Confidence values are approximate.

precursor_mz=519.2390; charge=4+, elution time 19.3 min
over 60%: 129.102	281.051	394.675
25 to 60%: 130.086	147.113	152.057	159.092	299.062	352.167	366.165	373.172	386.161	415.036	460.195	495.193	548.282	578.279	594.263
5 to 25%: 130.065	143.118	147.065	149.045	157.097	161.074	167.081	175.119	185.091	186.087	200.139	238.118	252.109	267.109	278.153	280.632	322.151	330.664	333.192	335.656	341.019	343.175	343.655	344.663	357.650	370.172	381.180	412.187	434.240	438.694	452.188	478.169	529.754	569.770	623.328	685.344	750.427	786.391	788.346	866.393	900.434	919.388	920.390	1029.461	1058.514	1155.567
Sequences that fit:
* [+43.0058]-GQHEVHGMPSANTHNTWK: 99%
Modifications: carbamylation on the N-terminus | Elemental formula: C87H128N30O28S | Theoretical neutral mass: 2072.9235 Da | Precursor error: +1.6 ppm | Cleavages seen: 13 of 17 | Protein match: Stromal cell-derived factor 2-like protein 1 (SDF2L1, Q9HCN8) | Protein's organism: Homo sapiens | Measured neutral mass: 2072.927 Da | Order taken from the database: G1-E4, S10-A11
Explained peaks: 129.102 y1-H2O; 130.086 y1-NH3; 147.113 y1; 157.097 internal PS-CO; 159.092 immonium W; 167.081 internal PS-H2O; 185.091 internal PS; 186.087 internal AN; 252.109 internal HN; 267.109 internal HE; 333.192 y2; 343.175 y5++; 357.650 b6-NH3++; 366.165 b6++; 370.172 internal PSAN; 386.161 b7-NH3++; 394.675 b7++; 434.240 y3; 460.195 b8++; 478.169 b4-NH3; 495.193 b4; 529.754 y9++; 548.282 y4; 569.770 y10-NH3++; 578.279 y10++; 594.263 b5; 685.344 y5; 786.391 y6; 788.346 b7; 900.434 y7; 919.388 b8; 920.390 b8 M+1; 1058.514 y9; 1155.567 y10

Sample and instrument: Species of origin: Homo sapiens. Sample details: clinical group: histologically normal; time: adult; material: monocytes; extract: basic reversed-phase peptide fractionation; method: basic reversed-phase fractionation, LTQ Orbitrap Elite; fraction: 19. The peptides come from proteins digested with trypsin. Fragmented by HCD.